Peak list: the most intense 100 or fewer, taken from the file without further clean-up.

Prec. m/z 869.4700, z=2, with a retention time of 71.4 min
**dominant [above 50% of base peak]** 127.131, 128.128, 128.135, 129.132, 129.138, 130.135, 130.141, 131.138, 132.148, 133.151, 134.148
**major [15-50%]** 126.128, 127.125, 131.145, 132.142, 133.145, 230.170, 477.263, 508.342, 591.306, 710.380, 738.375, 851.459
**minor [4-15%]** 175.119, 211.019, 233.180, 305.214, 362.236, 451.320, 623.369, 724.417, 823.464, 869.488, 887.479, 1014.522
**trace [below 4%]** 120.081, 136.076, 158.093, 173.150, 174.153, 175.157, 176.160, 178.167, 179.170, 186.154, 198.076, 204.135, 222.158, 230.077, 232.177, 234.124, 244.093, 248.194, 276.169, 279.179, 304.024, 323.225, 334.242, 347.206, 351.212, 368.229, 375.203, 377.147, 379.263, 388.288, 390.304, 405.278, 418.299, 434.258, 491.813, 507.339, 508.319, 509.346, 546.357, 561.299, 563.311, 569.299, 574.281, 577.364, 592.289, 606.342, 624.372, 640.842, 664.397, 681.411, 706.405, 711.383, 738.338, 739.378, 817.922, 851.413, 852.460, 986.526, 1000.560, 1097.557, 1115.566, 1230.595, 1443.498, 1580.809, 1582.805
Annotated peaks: 451.32 -> y1; 508.34 -> y2; 623.37 -> y3; 724.42 -> y4; 887.48 -> y5; 1000.56 -> y6; 362.24 -> b1; 477.26 -> b2; 591.31 -> b3; 738.38 -> b4; 851.46 -> b5; 1014.52 -> b6; 1115.57 -> b7; 1230.60 -> b8; 606.34 -> y3-NH3; 706.41 -> y4-H2O; 574.28 -> b3-NH3; 1097.56 -> b7-H2O; 334.24 -> a1; 563.31 -> a3; 710.38 -> a4; 823.46 -> a5; 986.53 -> a6; 230.08 -> internal-DN; 375.20 -> internal-NFL; 377.15 -> internal-DNF; 120.08 -> imm(F); 136.08 -> imm(Y); 305.21 -> intact tag; 126.13 -> reporter; 127.13 -> reporter; 127.13 -> reporter; 128.13 -> reporter; 128.14 -> reporter; 129.13 -> reporter; 129.14 -> reporter; 130.14 -> reporter; 130.14 -> reporter; 131.14 -> reporter; 131.15 -> reporter; 132.14 -> reporter; 132.15 -> reporter; 133.15 -> reporter; 133.15 -> reporter; 134.15 -> reporter; 509.35 -> y2 13C; 624.37 -> y3 13C; 711.38 -> a4 13C; 739.38 -> b4 13C; 852.46 -> b5 13C
Potential peptides:
#1 [TMTpro]-GDNFLYTN[Deamidated]GK[TMTpro] [0.99]
Modified residues: a TMTpro tag on the N-terminus, deamidation on N8 and a TMTpro tag on K10 | Formula: C66[13C]14H122N14[15N]4O24 | Calculated mass: 1736.9230 Da | Precursor mass error: +1.4 ppm | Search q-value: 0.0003 | Taxon: Rattus norvegicus | Neutral mass: 1736.925 Da | Residues whose order the peaks leave open: none

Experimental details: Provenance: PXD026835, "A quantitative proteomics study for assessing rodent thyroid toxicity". Organism: Rattus norvegicus. The sample: strain: Wistar (RjHan:WI), male; material: liver; fraction: 1. Proteins were digested with trypsin. The mass spectrometer used was Q Exactive HF, with HCD as the fragmentation method.